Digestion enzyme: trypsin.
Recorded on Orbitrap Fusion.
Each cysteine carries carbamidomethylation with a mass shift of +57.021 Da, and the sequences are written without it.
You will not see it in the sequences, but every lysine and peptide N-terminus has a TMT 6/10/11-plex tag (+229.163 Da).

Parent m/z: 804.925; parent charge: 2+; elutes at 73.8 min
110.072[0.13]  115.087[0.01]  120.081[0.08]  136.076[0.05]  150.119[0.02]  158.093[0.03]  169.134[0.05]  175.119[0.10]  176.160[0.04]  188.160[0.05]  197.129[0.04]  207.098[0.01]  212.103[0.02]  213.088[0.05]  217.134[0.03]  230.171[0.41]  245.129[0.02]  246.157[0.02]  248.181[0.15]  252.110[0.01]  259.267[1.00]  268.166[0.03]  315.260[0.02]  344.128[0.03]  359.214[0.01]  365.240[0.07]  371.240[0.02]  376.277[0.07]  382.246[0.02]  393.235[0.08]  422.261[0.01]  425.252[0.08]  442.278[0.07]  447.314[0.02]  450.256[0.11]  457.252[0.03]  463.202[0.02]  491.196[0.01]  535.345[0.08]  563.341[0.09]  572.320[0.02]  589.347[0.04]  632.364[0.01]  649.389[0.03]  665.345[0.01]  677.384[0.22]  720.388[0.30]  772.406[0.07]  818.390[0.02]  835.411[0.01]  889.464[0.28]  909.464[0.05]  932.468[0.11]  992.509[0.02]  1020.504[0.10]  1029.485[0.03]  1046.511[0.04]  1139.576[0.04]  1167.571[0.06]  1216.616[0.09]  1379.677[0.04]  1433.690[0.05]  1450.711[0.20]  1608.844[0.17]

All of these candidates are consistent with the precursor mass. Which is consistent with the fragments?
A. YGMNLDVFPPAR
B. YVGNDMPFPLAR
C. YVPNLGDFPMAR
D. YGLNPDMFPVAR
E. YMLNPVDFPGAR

YGLNPDMFPVAR, listed as D. Compare the matched b and y ions: 5 for A, 4 for B, 6 for C, 16 for D and 4 for E.

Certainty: almost certain, 99%
Explained peaks:
Imm-F	120.081
Imm-Y	136.076
y1-NH3	158.093
internal PV-CO	169.134
y1	175.119
internal PV	197.129
internal NP	212.103
internal PD	213.088
internal FP-CO	217.134
cleaved tag	230.171
internal FP	245.129
y2	246.157
internal PVA	268.166
internal PDM	344.128
a1	365.240
b1	393.235
a2	422.261
y4-NH3	425.252
y4	442.278
b2	450.256
internal PDMF	491.196
a3	535.345
b3	563.341
y5-NH3	572.320
y5	589.347
a4	649.389
b4	677.384
y6	720.388
y7-NH3	818.390
y7	835.411
b6	889.464
y8	932.468
a7	992.509
b7	1020.504
y9-NH3	1029.485
y9	1046.511
a8	1139.576
b8	1167.571
y11	1216.616
parent	1608.844